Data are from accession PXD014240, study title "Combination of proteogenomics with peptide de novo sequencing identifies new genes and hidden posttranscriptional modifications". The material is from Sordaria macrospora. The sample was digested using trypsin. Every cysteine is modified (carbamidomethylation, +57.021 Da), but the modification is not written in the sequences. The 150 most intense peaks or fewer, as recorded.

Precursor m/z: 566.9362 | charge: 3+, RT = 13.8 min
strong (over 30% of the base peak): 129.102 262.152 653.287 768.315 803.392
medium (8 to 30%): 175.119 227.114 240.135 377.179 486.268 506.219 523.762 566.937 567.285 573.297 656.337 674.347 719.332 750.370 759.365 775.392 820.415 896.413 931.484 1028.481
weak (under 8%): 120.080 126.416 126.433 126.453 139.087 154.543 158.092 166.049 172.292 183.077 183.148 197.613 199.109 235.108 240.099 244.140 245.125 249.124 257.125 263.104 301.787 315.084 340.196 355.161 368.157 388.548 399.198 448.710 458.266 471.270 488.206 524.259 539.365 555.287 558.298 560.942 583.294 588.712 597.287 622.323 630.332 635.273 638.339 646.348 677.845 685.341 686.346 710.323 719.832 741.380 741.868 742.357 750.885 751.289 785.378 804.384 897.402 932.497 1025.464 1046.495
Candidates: {"SRLESTEKDFEDSR": "99%"}
Modified residues: none; Formula: C69H111N21O29; Explained intensity: 71%; Bond coverage: 11 of 13; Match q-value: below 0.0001; Protein: Structural maintenance of chromosomes protein (SMACR_04013, A0A8S8ZMK8); Residues: 1071-1084; Precursor neutral mass: 1697.787 Da
Fragment annotation: 120.080 Imm-F; 158.092 y1-NH3; 175.119 y1; 227.114 b2-NH3; 235.108 int(DF-CO); 244.140 b2; 245.125 y2-NH3; 262.152 y2; 263.104 int(DF); 340.196 b3-NH3; 377.179 y3; 448.710 y7 2+; 486.268 b4; 488.206 y4-H2O; 506.219 y4; 523.762 b9 2+; 555.287 b5-H2O; 560.942 precursor-H2O 3+; 566.937 precursor 3+; 573.297 b5; 597.287 b10 2+; 635.273 y5-H2O; 646.348 a6; 653.287 y5; 656.337 b6-H2O; 674.347 b6; 710.323 b12-H2O 2+; 719.332 b12 2+; 719.832 b12 2+ isotope; 751.289 y6-NH3; 768.315 y6; 775.392 a7; 785.378 b7-H2O; 803.392 b7; 896.413 y7; 931.484 b8; 1025.464 y8; 1046.495 b9